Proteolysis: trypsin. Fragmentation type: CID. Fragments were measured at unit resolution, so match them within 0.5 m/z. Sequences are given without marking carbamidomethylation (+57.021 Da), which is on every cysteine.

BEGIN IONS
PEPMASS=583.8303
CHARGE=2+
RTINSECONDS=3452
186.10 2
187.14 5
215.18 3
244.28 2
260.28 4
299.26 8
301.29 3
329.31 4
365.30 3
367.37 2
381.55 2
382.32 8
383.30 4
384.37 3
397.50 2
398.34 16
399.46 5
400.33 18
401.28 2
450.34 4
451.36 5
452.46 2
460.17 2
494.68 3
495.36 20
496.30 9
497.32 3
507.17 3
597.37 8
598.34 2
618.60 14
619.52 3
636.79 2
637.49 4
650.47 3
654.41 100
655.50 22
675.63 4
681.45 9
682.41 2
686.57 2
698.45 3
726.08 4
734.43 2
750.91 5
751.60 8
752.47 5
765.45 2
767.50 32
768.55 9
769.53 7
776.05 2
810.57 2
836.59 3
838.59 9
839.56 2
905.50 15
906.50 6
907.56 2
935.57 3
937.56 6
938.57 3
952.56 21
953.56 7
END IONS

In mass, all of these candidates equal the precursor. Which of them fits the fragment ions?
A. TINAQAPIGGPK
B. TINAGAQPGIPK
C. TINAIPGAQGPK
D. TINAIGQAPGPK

D.

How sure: 0.99
What each peak is: y2 +PK 244.28 | y4 +PG 398.34 | y6 +QA 597.37 | y6^2+ 299.26 | y7 +G 654.41 | y8 +I 767.50 | y9 +A 838.59 | y10 +N 952.56 | b2 +TI 215.18 | b3 +N 329.31 | b4 +A 400.33 | b7 +IGQ 698.45 | b8 +A 769.53 | y5-H2O 451.36 | y7-NH3 637.49 | y10-NH3 935.57 | b4-H2O 382.32 | b5-H2O 495.36 | b7-NH3 681.45 | b10-H2O 905.50 | a2 187.14 | y4 M+1 399.46 | b4 M+1 401.28 | y6 M+1 598.34 | y7 M+1 655.50 | b7-NH3 M+1 682.41 | y8 M+1 768.55 | y9 M+1 839.56 | y10 M+1 953.56